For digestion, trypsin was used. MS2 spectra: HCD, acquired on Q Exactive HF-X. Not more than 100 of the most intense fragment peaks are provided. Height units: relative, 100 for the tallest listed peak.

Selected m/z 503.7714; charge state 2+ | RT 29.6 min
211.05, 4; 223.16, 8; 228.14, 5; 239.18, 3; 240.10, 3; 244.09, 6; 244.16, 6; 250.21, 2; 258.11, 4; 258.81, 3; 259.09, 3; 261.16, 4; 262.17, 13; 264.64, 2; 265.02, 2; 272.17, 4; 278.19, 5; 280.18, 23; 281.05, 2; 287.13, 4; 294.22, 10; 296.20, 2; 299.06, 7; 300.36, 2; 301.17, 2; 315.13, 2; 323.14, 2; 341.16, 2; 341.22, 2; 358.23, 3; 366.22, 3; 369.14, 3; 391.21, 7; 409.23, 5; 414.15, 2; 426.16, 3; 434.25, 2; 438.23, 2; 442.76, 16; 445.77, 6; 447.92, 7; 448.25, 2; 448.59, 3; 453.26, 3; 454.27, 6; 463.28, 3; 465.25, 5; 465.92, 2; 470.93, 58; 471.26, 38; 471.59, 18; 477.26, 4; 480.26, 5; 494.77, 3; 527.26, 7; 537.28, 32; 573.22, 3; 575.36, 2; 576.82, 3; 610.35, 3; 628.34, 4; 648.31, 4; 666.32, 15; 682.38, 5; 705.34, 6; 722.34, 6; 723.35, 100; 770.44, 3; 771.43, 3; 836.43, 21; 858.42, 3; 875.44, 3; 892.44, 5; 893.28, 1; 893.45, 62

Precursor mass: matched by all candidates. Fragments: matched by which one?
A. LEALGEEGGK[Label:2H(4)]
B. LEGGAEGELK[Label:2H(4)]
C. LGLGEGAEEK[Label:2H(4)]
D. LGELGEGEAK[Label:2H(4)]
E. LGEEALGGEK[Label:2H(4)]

C, peptide LGLGEGAEEK[Label:2H(4)]. Match counts for b and y ions: 1 for A, 1 for B, 9 for C, 3 for D and 3 for E.

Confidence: almost certain, 99%
Labelled peaks: 228.14 int GLG | 240.10 int EGA-H2O | 244.09 int GEG | 258.11 int EGA | 259.09 int EE | 262.17 y2-H2O | 280.18 y2 | 315.13 int GEGA | 341.22 b4 | 391.21 y3-H2O | 409.23 y3 | 438.23 y9-H2O^2 | 480.26 y4 | 494.77 p-H2O^2 | 537.28 y5 | 648.31 y6-H2O | 666.32 y6 | 705.34 y7-H2O | 723.35 y7 | 836.43 y8 | 875.44 y9-H2O | 893.45 y9